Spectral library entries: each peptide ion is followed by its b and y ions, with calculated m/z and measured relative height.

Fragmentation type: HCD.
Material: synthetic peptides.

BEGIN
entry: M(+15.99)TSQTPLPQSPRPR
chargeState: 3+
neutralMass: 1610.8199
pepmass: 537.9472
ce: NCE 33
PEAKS
175.1190 : 25 y1
249.0903 : 235 b2
272.1717 : 36 y2
306.6824 : 6 y5++
336.1224 : 25 b3
419.2381 : 521 y7++
464.1810 : 20 b4
475.7802 : 79 y8++
524.3065 : 999 y9++
565.2286 : 16 b5
574.8304 : 463 y10++
612.3576 : 26 y5
638.8597 : 218 y11++
682.3757 : 676 y12++
732.8995 : 157 y13++
740.4162 : 14 y6
837.4689 : 139 y7
950.5530 : 7 y8
1047.6058 : 52 y9
END

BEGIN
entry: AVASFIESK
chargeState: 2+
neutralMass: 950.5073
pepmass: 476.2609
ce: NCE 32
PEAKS
147.1128 : 34 y1
171.1128 : 660 b2
234.1448 : 235 y2
242.1499 : 68 b3
312.1736 : 19 y5++
329.1819 : 12 b4
355.6896 : 6 y6++
363.1874 : 190 y3
476.2715 : 164 y4
623.3399 : 169 y5
710.3719 : 328 y6
781.4091 : 999 y7
880.4775 : 25 y8
END

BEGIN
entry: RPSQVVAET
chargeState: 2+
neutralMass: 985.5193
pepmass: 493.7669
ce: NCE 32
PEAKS
120.0655 : 526 y1
235.1295 : 22 b4++
249.1081 : 65 y2
254.1611 : 51 b2
284.6637 : 135 b5++
320.1452 : 29 y3
334.1979 : 139 b6++
341.1932 : 7 b3
369.7165 : 92 b7++
419.2137 : 5 y4
434.2378 : 20 b8++
469.2518 : 351 b4
568.3202 : 974 b5
667.3886 : 963 b6
738.4257 : 999 b7
867.4683 : 500 b8
END

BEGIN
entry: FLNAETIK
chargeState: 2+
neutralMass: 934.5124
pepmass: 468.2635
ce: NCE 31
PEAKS
147.1128 : 377 y1
260.1969 : 79 y2
261.1598 : 165 b2
338.1872 : 23 y6++
361.2445 : 101 y3
490.2871 : 54 y4
561.3243 : 153 y5
675.3672 : 999 y6
788.4512 : 247 y7
END